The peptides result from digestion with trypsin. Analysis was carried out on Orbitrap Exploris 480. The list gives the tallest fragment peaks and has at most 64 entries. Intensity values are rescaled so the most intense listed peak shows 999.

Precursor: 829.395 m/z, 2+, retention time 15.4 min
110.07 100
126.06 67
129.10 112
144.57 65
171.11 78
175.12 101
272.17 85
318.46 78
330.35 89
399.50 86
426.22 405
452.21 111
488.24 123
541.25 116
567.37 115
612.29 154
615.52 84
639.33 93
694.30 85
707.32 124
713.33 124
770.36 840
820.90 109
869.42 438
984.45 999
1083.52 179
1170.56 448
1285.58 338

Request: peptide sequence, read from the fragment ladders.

From precursor m/z 829.395 and charge 2+, the neutral mass comes to 1656.775 Da.

y series from the C-terminal end, starting value H2O + H+ (19.018):
y1 175.12: +156.10 = R
y3 426.22: +251.10 = possibly H + N (order not shown)
y4 541.25: +115.03 = D
y5 612.29: +71.04 = A
y6 713.33: +101.04 = T
y7 770.36: +57.03 = G
y8 869.42: +99.06 = V
y9 984.45: +115.03 = D
y10 1083.52: +99.07 = V
y11 1170.56: +87.04 = S
y12 1285.58: +115.02 = D
Interval from the last y ion to the full peptide (MH+): 372.20 = a gap (residues unknown)

b ions read from the N-terminal end; the starting point is a proton (1.007):
b2 171.11: +170.10 = possibly A + V, or G + L/I (order not shown)
b3 272.17: +101.06 = T
b5 488.24: +216.07 = possibly D + T, or E + S (order not shown)

From b 272.17, y 1285.58 and the neutral mass: 101.04 = T

Combined: (170.10 Da)TTDSVDVGTAD(251.10 Da)R. These steps give only the mass of each gap.

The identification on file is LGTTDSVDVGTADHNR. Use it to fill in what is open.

170.10: LG, 170.106 by calculation
251.10: HN, 251.102 by calculation
Whole peptide: calculated 1656.770 Da, measured 1656.775.

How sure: confident
Fragment annotation: 110.07 is imm(H); 171.11 is b2; 175.12 is y1; 272.17 is b3; 426.22 is y3; 488.24 is b5; 541.25 is y4; 612.29 is y5; 713.33 is y6; 770.36 is y7; 869.42 is y8; 984.45 is y9; 1083.52 is y10; 1170.56 is y11; 1285.58 is y12